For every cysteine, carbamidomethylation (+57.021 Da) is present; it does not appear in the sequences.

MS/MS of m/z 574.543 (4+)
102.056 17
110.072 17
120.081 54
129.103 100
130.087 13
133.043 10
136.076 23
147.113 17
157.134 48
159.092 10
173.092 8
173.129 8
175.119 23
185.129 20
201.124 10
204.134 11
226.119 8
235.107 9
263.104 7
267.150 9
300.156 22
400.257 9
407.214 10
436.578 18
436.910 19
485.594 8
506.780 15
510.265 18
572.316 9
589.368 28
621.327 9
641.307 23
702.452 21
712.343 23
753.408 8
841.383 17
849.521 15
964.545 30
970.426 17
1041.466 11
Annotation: y1 = 175.119, y4 = 510.265, y5 = 641.307, y6 = 712.343, y7 = 841.383, y8 = 970.426, y9 = 1041.466, b6(2+) = 407.214, b8(2+) = 506.780, b12(3+) = 485.594, imm. E = 102.056, imm. Y = 136.076
Ranking:
* RRLEEEAKNKAEEAMATYR: 0.99
Matched intensity: 27%
Cleavages seen: 9 of 18
Precursor neutral mass: 2294.143 Da

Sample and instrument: Species sampled: Homo sapiens. Sample details: material: peripheral blood mononuclear cells; treatment: inflammatory stimulation; extract: cytoplasmic protein fraction; method: Q Exactive, shotgun LC-MS/MS. The peptides result from digestion with trypsin. Fragmentation by HCD.